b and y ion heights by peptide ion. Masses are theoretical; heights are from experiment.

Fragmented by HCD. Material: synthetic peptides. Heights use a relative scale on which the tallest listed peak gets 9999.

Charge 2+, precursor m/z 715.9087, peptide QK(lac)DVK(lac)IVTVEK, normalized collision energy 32
(147.11 7157) = y1+
(276.16 7343) = y2+
(329.18 9999) = b2+
(372.20 1485) = b5++
(375.22 4326) = y3+
(428.74 217) = b6++
(444.21 707) = b3+
(444.77 923) = y7++
(476.27 7411) = y4+
(478.28 359) = b7++
(494.31 211) = y8++
(528.80 167) = b8++
(543.28 1710) = b4+
(575.34 6552) = y5+
(578.33 430) = b9++
(651.88 483) = y10++
(688.42 4775) = y6+
(743.39 1274) = b5+
(856.48 579) = b6+
(888.54 4843) = y7+
(987.61 1083) = y8+
(1102.64 8451) = y9+
(1302.75 298) = y10+

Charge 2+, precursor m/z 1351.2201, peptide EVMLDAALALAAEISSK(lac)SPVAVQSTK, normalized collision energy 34
(229.12 1742) = b2+
(335.19 2099) = y3+
(360.16 3955) = b3+
(463.25 4643) = y4+
(562.32 3808) = y5+
(633.36 6332) = y6+
(659.31 1084) = b6+
(730.34 3342) = b7+
(829.48 9999) = y8+
(843.43 2199) = b8+
(914.47 3369) = b9+
(916.51 5761) = y9+
(1027.55 1269) = b10+
(1116.63 1628) = y10+
(1203.66 1871) = y11+
(1290.69 4694) = y12+
(1403.77 1846) = y13+
(1532.82 2527) = y14+
(1603.85 2212) = y15+
(1674.89 2418) = y16+
(1787.97 1920) = y17+
(1859.01 1190) = y18+

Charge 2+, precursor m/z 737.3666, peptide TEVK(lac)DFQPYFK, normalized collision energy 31
(147.11 2301) = y1+
(231.10 9999) = b2+
(294.18 2009) = y2+
(330.17 1460) = b3+
(396.69 162) = b6++
(415.22 1361) = y6++
(457.24 609) = y3+
(530.28 522) = b4+
(554.30 7392) = y4+
(572.79 566) = y8++
(622.32 178) = y9++
(645.31 53) = b5+
(682.36 343) = y5+
(792.38 119) = b6+
(829.42 873) = y6+
(920.44 95) = b7+
(944.45 3569) = y7+
(1144.57 1318) = y8+
(1180.55 56) = b9+
(1243.64 1416) = y9+

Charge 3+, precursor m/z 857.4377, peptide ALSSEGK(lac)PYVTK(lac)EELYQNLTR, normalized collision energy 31
(175.12 2903) = y1+
(185.13 774) = b2+
(272.16 1003) = b3+
(276.17 1069) = y2+
(359.19 101) = b4+
(373.19 1107) = b7++
(389.25 221) = y3+
(488.24 1057) = b5+
(503.25 88) = b9++
(503.29 1205) = y4+
(545.26 435) = b6+
(552.78 2076) = b10++
(603.31 316) = b11++
(631.35 1400) = y5+
(683.35 79) = y10++
(745.37 782) = b7+
(783.41 234) = y12++
(794.42 2842) = y6+
(832.41 991) = b14++
(842.43 71) = b8+
(864.94 143) = y13++
(907.50 2060) = y7+
(913.47 223) = y14++
(1005.49 286) = b9+
(1013.53 264) = y15++
(1034.51 327) = b17++
(1036.54 914) = y8+
(1091.53 91) = b18++
(1104.56 9999) = b10+
(1106.56 1565) = y17++
(1150.08 66) = y18++
(1165.58 288) = y9+
(1193.59 44) = y19++
(1198.60 152) = b20++
(1365.70 147) = y10+
(1466.75 229) = y11+

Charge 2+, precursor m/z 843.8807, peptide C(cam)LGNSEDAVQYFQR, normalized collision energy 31
(175.12 6738) = y1+
(274.12 8427) = b2+
(303.18 2593) = y2+
(331.14 3872) = b3+
(445.19 1824) = b4+
(450.25 4165) = y3+
(532.22 836) = b5+
(613.31 7021) = y4+
(661.26 144) = b6+
(707.32 286) = y12++
(741.37 8085) = y5+
(776.29 890) = b7+
(840.44 3896) = y6+
(911.47 4965) = y7+
(1074.45 151) = b10+
(1155.54 4004) = y9+
(1242.57 3186) = y10+
(1356.62 1844) = y11+
(1413.64 9999) = y12+
(1526.72 159) = y13+

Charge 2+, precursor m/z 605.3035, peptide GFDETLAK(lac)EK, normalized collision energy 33
(147.11 4047) = y1+
(205.10 6913) = b2+
(276.16 2885) = y2+
(320.12 4421) = b3+
(449.17 561) = b4+
(476.27 6069) = y3+
(547.31 9999) = y4+
(660.39 6064) = y5+
(761.44 8974) = y6+
(890.48 4111) = y7+
(1005.51 9501) = y8+

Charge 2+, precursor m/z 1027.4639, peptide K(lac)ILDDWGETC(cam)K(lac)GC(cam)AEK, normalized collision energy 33
(147.11 2868) = y1+
(276.16 1139) = y2+
(314.21 9999) = b2+
(347.19 1950) = y3+
(427.29 2500) = b3+
(564.24 2380) = y5+
(657.35 2062) = b5+
(1512.61 2134) = y12+

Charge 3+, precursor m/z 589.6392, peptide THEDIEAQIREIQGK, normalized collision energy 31
(147.11 4472) = y1+
(204.13 3098) = y2+
(239.11 9999) = b2+
(332.19 936) = y3+
(365.71 161) = y6++
(368.16 1969) = b3+
(398.68 156) = b7++
(422.26 317) = y7++
(445.28 282) = y4+
(483.18 461) = b4+
(519.25 105) = b9++
(521.80 637) = y9++
(574.32 367) = y5+
(586.33 1442) = y10++
(596.27 783) = b5+
(642.87 1648) = y11++
(661.82 1832) = b11++
(700.38 2459) = y12++
(725.31 662) = b6+
(730.42 794) = y6+
(764.90 6738) = y13++
(782.39 303) = b13++
(796.35 226) = b7+
(810.90 156) = b14++
(833.43 250) = y14++
(843.50 84) = y7+
(924.41 420) = b8+
(1037.49 84) = b9+
(1042.60 258) = y9+
(1171.64 1534) = y10+
(1193.59 126) = b10+
(1620.80 82) = b14+

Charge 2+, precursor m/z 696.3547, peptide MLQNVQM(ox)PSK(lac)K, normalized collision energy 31
(147.11 2697) = y1+
(245.13 2964) = b2+
(339.68 316) = y5++
(347.23 1881) = y2+
(373.19 4221) = b3+
(403.71 703) = y6++
(434.26 690) = y3+
(487.23 1922) = b4+
(510.26 119) = y8++
(531.31 9999) = y4+
(574.29 460) = y9++
(586.30 1265) = b5+
(630.83 2470) = y10++
(678.35 4748) = y5+
(806.41 3945) = y6+
(905.48 2320) = y7+
(1019.52 2417) = y8+
(1147.58 2519) = y9+
(1260.66 77) = y10+

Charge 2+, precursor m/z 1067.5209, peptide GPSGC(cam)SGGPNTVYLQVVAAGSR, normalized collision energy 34
(155.08 1528) = b2+
(175.12 5912) = y1+
(242.11 1011) = b3+
(299.14 1099) = b4+
(319.17 2981) = y3+
(390.21 3786) = y4+
(459.17 1316) = b5+
(461.25 5248) = y5+
(546.20 927) = b6+
(560.32 4799) = y6+
(659.38 3835) = y7+
(787.44 3361) = y8+
(900.53 4377) = y9+
(1063.59 9999) = y10+
(1071.45 1131) = b12+
(1162.66 4118) = y11+
(1263.71 3176) = y12+
(1474.80 5082) = y14+
(1531.82 4052) = y15+
(1588.84 4477) = y16+
(1675.88 4201) = y17+

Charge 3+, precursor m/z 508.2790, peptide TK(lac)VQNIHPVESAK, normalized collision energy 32
(147.11 3266) = y1+
(201.12 1422) = b3++
(217.62 27) = y4++
(218.15 796) = y2+
(302.17 7114) = b2+
(305.18 1748) = y3+
(315.68 970) = y6++
(322.17 280) = b5++
(384.21 1505) = y7++
(401.24 2157) = b3+
(434.22 1136) = y4+
(440.75 28) = y8++
(447.25 536) = b7++
(495.77 28) = b8++
(497.77 1260) = y9++
(529.30 513) = b4+
(533.29 684) = y5+
(545.31 259) = b9++
(561.80 2206) = y10++
(609.83 222) = b10++
(611.33 5952) = y11++
(630.35 9999) = y6+
(643.34 1089) = b5+
(653.34 144) = b11++
(688.86 93) = b12++
(711.39 1240) = y12++
(756.43 649) = b6+
(767.40 3242) = y7+
(880.49 961) = y8+
(893.48 246) = b7+
(994.53 2729) = y9+
(1122.59 260) = y10+
(1218.65 32) = b10+
(1221.66 23) = y11+

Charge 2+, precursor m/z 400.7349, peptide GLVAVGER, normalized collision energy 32
(171.11 5175) = b2+
(175.12 2446) = y1+
(266.15 142) = y5++
(270.18 2383) = b3+
(304.16 162) = y2+
(315.68 347) = y6++
(341.22 1015) = b4+
(361.18 3342) = y3+
(372.22 96) = y7++
(440.29 147) = b5+
(460.25 5278) = y4+
(531.29 9999) = y5+
(630.36 5161) = y6+

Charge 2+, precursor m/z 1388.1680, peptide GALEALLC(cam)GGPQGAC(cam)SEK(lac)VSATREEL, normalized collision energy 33
(242.15 1846) = b3+
(371.19 2656) = b4+
(442.23 3933) = b5+
(546.29 2459) = y4+
(555.31 6347) = b6+
(718.37 3654) = y6+
(805.41 9999) = y7+
(1104.59 2607) = y9+
(1320.66 3933) = y11+
(1890.89 3679) = y17+